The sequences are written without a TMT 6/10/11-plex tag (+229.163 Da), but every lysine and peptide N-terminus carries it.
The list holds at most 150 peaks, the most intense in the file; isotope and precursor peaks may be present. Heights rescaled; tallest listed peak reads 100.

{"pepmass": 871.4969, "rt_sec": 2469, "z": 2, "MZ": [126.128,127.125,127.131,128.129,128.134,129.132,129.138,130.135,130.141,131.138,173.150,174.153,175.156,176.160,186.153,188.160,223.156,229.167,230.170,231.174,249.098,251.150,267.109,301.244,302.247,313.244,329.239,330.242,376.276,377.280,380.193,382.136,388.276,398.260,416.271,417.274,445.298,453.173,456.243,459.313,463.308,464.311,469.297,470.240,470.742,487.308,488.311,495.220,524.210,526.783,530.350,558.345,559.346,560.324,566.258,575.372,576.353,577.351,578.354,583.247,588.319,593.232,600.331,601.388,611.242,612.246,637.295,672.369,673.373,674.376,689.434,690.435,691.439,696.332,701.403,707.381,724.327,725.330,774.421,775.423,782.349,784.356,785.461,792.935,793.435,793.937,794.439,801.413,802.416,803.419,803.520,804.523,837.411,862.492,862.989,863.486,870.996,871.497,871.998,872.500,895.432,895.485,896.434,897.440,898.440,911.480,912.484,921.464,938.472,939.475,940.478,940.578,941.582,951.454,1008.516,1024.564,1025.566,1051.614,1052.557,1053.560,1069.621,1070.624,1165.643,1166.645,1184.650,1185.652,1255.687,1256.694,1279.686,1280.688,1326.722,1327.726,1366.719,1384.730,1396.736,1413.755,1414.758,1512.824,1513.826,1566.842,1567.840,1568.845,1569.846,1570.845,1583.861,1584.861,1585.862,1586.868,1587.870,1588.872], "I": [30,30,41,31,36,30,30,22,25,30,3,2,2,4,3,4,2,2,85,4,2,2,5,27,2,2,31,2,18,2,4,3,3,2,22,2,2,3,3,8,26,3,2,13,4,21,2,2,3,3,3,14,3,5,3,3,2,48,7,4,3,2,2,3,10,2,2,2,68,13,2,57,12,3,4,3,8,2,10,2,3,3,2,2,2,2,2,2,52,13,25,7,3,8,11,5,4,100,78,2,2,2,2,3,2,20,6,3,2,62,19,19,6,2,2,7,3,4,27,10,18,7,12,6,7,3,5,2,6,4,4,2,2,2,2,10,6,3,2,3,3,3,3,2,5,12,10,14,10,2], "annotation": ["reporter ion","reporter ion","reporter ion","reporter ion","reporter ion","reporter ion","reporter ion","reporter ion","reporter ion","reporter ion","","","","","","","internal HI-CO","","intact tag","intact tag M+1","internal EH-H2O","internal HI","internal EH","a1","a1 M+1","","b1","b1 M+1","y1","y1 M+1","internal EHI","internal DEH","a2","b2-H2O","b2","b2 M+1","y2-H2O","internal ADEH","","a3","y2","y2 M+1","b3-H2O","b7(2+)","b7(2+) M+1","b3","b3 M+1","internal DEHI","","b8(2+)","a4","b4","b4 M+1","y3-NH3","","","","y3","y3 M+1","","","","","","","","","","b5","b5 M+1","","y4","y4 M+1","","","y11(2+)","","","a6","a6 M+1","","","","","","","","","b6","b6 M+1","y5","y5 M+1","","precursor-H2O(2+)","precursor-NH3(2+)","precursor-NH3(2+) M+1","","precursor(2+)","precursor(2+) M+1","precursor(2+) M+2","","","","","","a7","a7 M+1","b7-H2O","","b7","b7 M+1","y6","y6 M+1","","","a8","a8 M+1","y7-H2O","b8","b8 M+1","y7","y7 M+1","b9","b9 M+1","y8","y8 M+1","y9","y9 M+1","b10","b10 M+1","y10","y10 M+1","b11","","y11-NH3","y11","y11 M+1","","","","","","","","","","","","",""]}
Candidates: {"VSAADEHIINSK": 0.99}
Modified residues: only the fixed ones; Mass error: +0.9 ppm; Explained intensity: 88%; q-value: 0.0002; Source protein: RNA-binding protein squid (sqd, Q08473); Location: 113-124; Precursor neutral mass: 1740.979 Da

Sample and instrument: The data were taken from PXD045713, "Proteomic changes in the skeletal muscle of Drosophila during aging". The biological source of the sample is Drosophila melanogaster. Recorded for this sample: run type: fraction series; strain: w1118; material: thorax (skeletal muscle), male; mixed conditions: age 1 week and 8 weeks; fraction: 13. Cleavage enzyme: trypsin. Acquisition details: instrument Orbitrap Fusion, fragmentation HCD.